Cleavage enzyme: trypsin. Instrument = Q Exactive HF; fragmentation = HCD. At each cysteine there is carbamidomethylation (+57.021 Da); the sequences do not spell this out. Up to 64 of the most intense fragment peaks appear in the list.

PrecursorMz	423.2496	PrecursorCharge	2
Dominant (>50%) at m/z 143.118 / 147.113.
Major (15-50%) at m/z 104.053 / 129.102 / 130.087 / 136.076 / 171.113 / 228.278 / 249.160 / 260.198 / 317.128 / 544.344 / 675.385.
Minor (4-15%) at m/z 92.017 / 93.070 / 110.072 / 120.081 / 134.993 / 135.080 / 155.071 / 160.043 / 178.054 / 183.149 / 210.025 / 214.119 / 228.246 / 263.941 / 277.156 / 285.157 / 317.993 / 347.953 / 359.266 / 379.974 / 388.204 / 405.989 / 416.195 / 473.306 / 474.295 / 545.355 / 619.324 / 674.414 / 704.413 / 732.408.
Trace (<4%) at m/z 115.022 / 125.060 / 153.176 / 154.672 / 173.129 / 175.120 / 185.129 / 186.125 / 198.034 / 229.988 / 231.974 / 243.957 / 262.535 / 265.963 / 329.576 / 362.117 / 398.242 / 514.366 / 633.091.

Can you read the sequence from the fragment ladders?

Given a precursor m/z of 423.2496 and a charge of 2+, the neutral mass equals 844.485 Da.

We read the y series from the C-terminus, starting from water plus a proton (19.018):
y1 147.113: +128.095 = K
y2 260.198: +113.085 = L/I
y3 359.266: +99.068 = V
y4 473.306: +114.040 = N
y5 544.344: +71.038 = A
y6 675.385: +131.041 = M
Whole peptide (MH+) minus the last y ion: 170.11 = tentatively A + V, or G + L/I, order unknown

Result: [170.11]MANVLK, incomplete where a mass is shown. Mass does not tell L from I, so L stands for either.

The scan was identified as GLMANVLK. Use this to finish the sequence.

- GL: calculated 170.106, observed 170.11
Whole peptide: calculated 844.484 Da, measured 844.485.

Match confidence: confident
Peak labels: 104.053 (immonium M), 129.102 (y1-H2O), 130.087 (y1-NH3), 143.118 (a2), 147.113 (y1), 171.113 (b2), 186.125 (int NV-CO), 214.119 (int NV), 260.198 (y2), 285.157 (int ANV), 317.128 (int MAN), 359.266 (y3), 398.242 (int ANVL), 416.195 (int MANV), 473.306 (y4), 544.344 (y5), 675.385 (y6)